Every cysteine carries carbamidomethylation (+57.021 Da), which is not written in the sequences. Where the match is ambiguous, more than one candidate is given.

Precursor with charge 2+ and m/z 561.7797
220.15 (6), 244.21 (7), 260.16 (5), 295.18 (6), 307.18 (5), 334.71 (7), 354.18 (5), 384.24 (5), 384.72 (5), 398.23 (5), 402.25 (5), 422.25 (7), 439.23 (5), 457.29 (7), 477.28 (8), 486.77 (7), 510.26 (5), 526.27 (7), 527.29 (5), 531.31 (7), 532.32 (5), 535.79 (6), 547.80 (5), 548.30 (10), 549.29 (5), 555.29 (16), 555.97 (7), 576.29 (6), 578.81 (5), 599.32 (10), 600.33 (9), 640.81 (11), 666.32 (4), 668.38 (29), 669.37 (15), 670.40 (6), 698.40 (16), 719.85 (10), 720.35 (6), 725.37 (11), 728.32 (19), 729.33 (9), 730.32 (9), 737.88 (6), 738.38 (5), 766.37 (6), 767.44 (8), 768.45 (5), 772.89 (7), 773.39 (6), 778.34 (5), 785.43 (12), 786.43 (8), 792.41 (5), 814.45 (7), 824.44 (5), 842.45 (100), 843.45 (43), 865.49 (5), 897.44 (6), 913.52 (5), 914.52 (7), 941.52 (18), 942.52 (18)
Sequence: ARQENVSGVY - 99%
PTMs: none | Theoretical neutral mass: 1121.5465 Da | Error: -1.5 ppm | Bond coverage: 6 of 9 | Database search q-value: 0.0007 | Protein match: V-type proton ATPase subunit D (VMA8, P32610) | Location: 96-105 | Taxon: Saccharomyces cerevisiae | Precursor neutral mass: 1121.545 Da | Order taken from the database: R2-N5
Fragment matches: 457.29 a4 | 526.27 y9 2+ | 599.32 b5 | 698.40 b6 | 785.43 b7 | 814.45 a8 | 824.44 b8-H2O | 842.45 b8 | 843.45 b8 M+1 | 913.52 a9 | 941.52 b9

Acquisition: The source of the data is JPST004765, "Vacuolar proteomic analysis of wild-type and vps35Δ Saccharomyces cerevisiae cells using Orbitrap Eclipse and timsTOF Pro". Organism of origin: Saccharomyces cerevisiae. Experimental condition: strain: BY4741; material: isolated vacuoles; genotype: wild type; time: stationary phase. The enzyme used for digestion was trypsin. Fragment tolerance: 0.5 m/z.